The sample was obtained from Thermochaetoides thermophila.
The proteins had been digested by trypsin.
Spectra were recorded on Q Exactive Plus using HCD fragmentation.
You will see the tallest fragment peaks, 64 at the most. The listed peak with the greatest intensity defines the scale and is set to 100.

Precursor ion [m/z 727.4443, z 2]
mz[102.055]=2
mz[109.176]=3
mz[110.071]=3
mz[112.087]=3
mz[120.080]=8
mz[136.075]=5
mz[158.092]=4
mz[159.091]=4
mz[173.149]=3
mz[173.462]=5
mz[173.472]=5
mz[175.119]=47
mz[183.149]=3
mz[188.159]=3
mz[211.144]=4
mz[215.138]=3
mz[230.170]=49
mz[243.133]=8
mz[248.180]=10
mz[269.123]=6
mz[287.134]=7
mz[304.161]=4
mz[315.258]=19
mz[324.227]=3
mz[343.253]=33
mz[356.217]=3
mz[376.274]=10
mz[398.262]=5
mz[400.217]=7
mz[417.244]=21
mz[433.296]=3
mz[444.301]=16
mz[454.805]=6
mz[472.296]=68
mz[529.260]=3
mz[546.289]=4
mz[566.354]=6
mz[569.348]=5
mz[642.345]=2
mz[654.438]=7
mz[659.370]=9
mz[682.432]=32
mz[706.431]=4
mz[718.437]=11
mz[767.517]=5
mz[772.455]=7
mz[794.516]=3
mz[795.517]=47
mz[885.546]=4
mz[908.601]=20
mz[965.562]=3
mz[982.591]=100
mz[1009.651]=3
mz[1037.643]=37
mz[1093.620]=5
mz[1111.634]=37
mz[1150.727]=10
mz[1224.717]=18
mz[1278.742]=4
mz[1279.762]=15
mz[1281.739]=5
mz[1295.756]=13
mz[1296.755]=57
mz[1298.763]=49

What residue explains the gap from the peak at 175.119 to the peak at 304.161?
They sit 129.042 apart, and that matches glutamate (E) (residue mass 129.043).

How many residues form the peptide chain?
Length: 10 residues.

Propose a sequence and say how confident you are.
[+229.1629]-LEPIILELER
Confidence: 0.99

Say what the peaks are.
y(1) (175.119) | y(2) (304.161) | y(3) (417.244) | y(4) (546.289) | y(5) (659.370) | y(6) (772.455) | y(7) (885.546) | y(8) (982.591) | y(9) (1111.634) | b(1) (343.253) | b(2) (472.296) | b(3) (569.348) | b(4) (682.432) | b(5) (795.517) | b(6) (908.601) | b(7) (1037.643) | b(8) (1150.727) | b(9) (1279.762) | y(1)-17 (158.092) | y(2)-17 (287.134) | y(3)-17 (400.217) | y(4)-17 (529.260) | y(5)-17 (642.345) | y(8)-17 (965.562) | y(9)-18 (1093.620) | a(1) (315.258) | a(2) (444.301) | a(4) (654.438) | a(5) (767.517) | a(7) (1009.651) | precursor-18(2+) (718.437) | internal PI-28 (183.149) | internal PI (211.144) | internal LE-28 (215.138) | internal LE (243.133) | internal PII (324.227) | internal ILE (356.217) | internal PIILE (566.354) | immonium E (102.055) | immonium R-17 (112.087) | cleaved tag (230.170)

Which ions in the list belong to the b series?
b1, b2, b3, b4, b5, b6, b7, b8 and b9.

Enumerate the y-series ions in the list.
y1, y2, y3, y4, y5, y6, y7, y8 and y9.

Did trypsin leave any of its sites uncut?
Zero.

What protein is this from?
6-phosphofructo-2-kinase/fructose-2, 6-bisphosphatase-like protein (CTHT_0028610, G0S7S1, Chaetomium thermophilum), residues 394 to 403.